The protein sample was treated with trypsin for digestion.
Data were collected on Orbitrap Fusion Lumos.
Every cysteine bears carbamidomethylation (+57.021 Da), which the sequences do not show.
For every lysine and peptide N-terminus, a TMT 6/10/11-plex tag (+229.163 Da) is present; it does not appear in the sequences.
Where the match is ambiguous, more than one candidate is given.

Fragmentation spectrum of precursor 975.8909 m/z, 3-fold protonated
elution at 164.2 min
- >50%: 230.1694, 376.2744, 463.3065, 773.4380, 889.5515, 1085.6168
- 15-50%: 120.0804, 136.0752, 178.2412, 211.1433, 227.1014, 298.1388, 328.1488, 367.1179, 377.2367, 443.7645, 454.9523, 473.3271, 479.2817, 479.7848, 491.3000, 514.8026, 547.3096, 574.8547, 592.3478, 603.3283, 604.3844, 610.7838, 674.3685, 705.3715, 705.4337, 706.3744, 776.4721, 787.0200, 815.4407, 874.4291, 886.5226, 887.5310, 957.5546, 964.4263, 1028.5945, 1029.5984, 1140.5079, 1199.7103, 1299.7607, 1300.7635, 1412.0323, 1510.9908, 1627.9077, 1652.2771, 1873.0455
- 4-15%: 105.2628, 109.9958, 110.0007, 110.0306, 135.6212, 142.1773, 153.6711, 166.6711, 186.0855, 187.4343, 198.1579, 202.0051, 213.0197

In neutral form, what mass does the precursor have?
It is 2924.651 Da, since (m/z − 1.00728) × 3 gives that value.

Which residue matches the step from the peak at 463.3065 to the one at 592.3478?
The gap comes to 129.0413. The residue that fits is glutamate (E), residue mass 129.0426.

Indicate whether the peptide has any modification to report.
Nope.

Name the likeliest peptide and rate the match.
FPEAVLAAGLTPETPAEILALESK
P(correct): 0.99
Close rivals: none

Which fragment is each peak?
y1 +K	376.2744
y2 +S	463.3065
y3 +E	592.3478
y4 +L	705.4337
y5 +A	776.4721
y6 +L	889.5515
b1 +F	377.2367
b3 +PE	603.3283
b4 +A	674.3685
b5 +V	773.4380
b6 +L	886.5226
b7 +A	957.5546
b8 +A	1028.5945
b9 +G	1085.6168
int PEA	298.1388
int TPE	328.1488
imm F	120.0804
intact tag	230.1694

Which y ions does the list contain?
y1, y2, y3, y4, y5 and y6.

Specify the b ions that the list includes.
b1, b3, b4, b5, b6, b7, b8 and b9.

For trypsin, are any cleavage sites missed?
None.